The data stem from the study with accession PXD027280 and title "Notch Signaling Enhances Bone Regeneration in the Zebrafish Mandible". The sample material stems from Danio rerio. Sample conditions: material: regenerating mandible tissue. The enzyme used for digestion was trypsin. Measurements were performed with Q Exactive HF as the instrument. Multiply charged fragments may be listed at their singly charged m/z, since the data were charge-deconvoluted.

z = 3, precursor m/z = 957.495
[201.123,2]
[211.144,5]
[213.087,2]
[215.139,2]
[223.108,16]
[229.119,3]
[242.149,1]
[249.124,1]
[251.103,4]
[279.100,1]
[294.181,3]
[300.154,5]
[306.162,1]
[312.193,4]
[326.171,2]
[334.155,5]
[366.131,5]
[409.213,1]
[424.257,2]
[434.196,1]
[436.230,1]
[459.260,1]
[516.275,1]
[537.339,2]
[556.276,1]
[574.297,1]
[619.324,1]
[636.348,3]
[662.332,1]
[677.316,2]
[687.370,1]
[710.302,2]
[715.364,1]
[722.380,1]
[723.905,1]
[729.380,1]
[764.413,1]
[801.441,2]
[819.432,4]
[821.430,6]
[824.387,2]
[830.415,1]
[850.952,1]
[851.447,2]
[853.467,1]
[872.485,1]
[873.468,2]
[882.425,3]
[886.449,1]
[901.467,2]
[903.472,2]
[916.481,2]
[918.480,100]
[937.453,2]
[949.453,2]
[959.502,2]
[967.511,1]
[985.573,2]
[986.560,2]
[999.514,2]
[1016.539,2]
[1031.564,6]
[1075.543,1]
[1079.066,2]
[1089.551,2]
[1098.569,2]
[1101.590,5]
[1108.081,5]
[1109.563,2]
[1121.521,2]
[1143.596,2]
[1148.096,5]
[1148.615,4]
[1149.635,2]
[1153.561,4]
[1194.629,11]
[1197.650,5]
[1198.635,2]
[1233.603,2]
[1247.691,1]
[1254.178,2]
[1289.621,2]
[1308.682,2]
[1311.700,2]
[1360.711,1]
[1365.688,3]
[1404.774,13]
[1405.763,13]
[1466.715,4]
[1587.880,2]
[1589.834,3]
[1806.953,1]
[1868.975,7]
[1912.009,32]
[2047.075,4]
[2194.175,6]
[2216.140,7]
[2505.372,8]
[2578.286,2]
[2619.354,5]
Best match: SYDPLTFIQTDK(cam)PIYIPGQTVNFR
P(correct): 60%
Other candidates: SYDPLTFIQTD(cam)KPIYIPGQTVNFR (prob. 15%)
Positional isomers that this scan does not fully resolve.
Observed mass: 2869.463 Da
Annotated peaks (first sequence): 201.123 is int. TV | 211.144 is int. PL | 213.087 is int. DP | 215.139 is int. LT | 223.108 is a2 | 242.149 is int. IQ | 249.124 is int. TF | 251.103 is b2 | 279.100 is int. YD | 294.181 is int. PLT-H2O | 312.193 is int. PLT | 326.171 is int. DPL | 366.131 is b3 | 436.230 is y3 | 459.260 is int. PLTF | 619.324 is y5-NH3 | 636.348 is y5 | 677.316 is b6 | 764.413 is y6 | 821.430 is y7 | 824.387 is b7 | 830.415 is b14-NH3(2+) | 901.467 is y8-NH3 | 903.472 is y15(2+) | 918.480 is y8 | 937.453 is b8 | 967.511 is y16(2+) | 1016.539 is b17-H2O(2+) | 1031.564 is y9 | 1109.563 is b19-NH3(2+) | 1148.096 is y19(2+) | 1194.629 is y10 | 1404.774 is y12 | 1466.715 is b12 | 2047.075 is y17 | 2194.175 is y18 | 2505.372 is y21